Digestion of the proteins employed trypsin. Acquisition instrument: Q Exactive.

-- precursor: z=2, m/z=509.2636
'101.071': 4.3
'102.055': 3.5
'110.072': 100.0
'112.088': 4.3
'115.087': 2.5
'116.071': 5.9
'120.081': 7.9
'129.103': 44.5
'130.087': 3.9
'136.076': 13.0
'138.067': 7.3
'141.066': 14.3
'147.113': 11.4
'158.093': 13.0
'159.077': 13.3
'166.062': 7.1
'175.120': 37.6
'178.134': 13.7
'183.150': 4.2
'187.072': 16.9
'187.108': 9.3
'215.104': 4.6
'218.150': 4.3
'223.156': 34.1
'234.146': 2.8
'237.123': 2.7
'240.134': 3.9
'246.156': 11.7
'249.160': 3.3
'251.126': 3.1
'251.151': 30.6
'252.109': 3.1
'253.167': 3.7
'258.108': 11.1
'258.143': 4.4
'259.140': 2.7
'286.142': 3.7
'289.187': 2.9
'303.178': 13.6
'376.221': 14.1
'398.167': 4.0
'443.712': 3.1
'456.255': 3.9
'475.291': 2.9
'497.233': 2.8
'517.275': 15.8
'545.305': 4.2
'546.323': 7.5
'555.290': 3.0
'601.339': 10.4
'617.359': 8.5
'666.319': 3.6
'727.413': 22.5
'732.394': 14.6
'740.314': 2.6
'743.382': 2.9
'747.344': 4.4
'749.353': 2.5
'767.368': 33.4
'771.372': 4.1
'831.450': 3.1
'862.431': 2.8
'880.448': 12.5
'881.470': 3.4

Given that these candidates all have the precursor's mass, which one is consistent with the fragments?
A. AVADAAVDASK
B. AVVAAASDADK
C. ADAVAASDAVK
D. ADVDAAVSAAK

Option D.

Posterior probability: 0.99
Peaks accounted for: y1 (147.11), y2 (218.15), y3 (289.19), y4 (376.22), y5 (475.29), y6 (546.32), y7 (617.36), y8 (732.39), y9 (831.45), b2 (187.07), b3 (286.14), y1-H2O (129.10), y1-NH3 (130.09), a2 (159.08), a3 (258.14)